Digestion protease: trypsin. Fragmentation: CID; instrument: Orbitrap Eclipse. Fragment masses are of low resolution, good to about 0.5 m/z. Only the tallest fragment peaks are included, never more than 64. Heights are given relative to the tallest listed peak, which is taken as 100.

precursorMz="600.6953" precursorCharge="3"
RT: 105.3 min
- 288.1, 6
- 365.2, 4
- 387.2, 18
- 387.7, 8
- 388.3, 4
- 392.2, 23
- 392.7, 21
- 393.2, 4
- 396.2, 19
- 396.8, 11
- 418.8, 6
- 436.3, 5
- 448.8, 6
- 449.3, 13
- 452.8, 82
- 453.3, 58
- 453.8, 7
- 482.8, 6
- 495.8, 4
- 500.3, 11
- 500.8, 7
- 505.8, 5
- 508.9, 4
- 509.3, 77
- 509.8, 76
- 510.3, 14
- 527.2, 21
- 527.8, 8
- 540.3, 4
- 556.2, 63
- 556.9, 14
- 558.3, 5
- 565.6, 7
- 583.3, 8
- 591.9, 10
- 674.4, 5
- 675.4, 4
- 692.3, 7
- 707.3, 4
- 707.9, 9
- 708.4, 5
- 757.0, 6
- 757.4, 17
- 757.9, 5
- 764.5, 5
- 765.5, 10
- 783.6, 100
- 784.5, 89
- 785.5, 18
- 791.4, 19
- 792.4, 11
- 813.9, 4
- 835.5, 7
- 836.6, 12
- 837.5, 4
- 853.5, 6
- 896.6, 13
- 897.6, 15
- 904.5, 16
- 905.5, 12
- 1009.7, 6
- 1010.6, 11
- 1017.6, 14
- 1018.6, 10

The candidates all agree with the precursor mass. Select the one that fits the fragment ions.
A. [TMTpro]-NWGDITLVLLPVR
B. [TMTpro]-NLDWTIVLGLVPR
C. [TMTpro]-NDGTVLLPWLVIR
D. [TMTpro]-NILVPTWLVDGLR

C: [TMTpro]-NDGTVLLPWLVIR. Matched b and y ion counts: 1 for A, 1 for B, 14 for C and 2 for D.

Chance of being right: 99%
Peak annotations:
- y2+, 288.1
- y3+, 387.2
- y6++, 392.2
- b5++, 396.2
- y7++, 448.8
- b6++, 452.8
- y4+, 500.3
- b7++, 509.3
- b4-H2O+, 674.4
- b4+, 692.3
- b10++, 707.9
- b11++, 757.4
- y6+, 783.6
- b5+, 791.4
- b5+ isotope, 792.4
- y7+, 896.6
- b6+, 904.5
- b6+ isotope, 905.5
- y8+, 1009.7
- b7+, 1017.6
- b7+ isotope, 1018.6